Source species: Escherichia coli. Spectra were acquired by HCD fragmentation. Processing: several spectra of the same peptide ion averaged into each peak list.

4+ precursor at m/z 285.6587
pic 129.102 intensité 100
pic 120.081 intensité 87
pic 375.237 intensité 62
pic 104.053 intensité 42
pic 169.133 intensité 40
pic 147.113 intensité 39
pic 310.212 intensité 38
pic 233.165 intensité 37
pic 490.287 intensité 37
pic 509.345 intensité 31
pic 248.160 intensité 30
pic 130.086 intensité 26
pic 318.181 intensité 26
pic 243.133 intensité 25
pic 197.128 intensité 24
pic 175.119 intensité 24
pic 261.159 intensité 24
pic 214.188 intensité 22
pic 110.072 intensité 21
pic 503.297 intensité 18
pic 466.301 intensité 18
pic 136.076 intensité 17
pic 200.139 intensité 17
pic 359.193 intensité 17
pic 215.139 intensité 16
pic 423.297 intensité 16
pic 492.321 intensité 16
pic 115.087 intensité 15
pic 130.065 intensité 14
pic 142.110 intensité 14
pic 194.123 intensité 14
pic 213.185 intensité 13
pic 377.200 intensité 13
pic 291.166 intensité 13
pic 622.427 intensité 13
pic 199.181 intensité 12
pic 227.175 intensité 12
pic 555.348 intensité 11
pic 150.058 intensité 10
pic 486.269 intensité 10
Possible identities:
- KFNLM[+15.9949]LETK, 0.99
Elemental formula: C51H86N12O15S
Calculated mass: 1138.6056 Da
Cleavages seen: 5 of 8
Protein match: Dihydrolipoyl dehydrogenase (lpdA, P0A9P0)
Taxon: Escherichia coli
Residues whose order the peaks leave open: K1-L4
Assignments: immonium M (104.053), immonium F (120.081), y1-H2O (129.102), y1-NH3 (130.086), y1 (147.113), y2 (248.160), y3-H2O (359.193), y3 (377.200), b4-NH3 (486.269), y4 (490.287), b4 (503.297)